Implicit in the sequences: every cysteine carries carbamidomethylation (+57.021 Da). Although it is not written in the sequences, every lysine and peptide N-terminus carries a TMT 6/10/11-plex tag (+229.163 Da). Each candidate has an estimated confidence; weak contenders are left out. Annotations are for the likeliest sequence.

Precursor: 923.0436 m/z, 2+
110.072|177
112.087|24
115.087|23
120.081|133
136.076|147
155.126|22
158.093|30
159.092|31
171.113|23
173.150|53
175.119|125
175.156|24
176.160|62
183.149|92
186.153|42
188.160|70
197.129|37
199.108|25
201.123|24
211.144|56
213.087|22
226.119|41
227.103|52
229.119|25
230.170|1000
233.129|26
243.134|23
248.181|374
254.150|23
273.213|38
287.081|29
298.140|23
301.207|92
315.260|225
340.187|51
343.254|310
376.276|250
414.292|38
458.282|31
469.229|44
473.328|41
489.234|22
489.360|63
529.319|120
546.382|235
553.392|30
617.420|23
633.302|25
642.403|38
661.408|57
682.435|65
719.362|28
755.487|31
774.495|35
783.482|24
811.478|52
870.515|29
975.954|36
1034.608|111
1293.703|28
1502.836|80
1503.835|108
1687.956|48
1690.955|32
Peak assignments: 376.276 (y1 +K); 489.360 (y2 +L); 546.382 (y3 +G); 661.408 (y4 +D); 774.495 (y5 +L); 1034.608 (y7 +PY); 1502.836 (y11); 343.254 (b1 +L); 553.392 (b3 +PL); 682.435 (b4 +E); 811.478 (b5 +E); 315.260 (a1); 783.482 (a5); 340.187 (int(PLE)); 469.229 (int(PLEE)); 489.234 (int(PYLD)); 136.076 (Imm-Y); 230.170 (whole tag); 1503.835 (y11 iso1)
Top candidate: LPLEEPYLDGLK (prob. 99%)
Elemental formula: C81[13C]8H143N15[15N]2O24
Precursor error: +1.4 ppm
Explained intensity: 55%
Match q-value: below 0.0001
Order not fixed by the main ion series: P2-L3, P6-Y7

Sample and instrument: The sample originates from Synechococcus elongatus PCC 7942 = FACHB-805. Digestion protease: trypsin.